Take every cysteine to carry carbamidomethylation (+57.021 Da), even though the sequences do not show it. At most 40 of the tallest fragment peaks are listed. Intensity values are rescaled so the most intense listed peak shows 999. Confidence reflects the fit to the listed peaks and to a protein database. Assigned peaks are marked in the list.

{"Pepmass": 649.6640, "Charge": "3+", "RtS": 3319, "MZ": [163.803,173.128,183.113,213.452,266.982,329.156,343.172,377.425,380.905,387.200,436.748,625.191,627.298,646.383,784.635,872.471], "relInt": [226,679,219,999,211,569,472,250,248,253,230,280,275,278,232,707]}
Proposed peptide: not identified
Observed mass: 1945.970 Da

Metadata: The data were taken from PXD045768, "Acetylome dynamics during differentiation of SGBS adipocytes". This one is from Homo sapiens. The enzyme used for digestion was trypsin. Analysis was carried out on Q Exactive HF.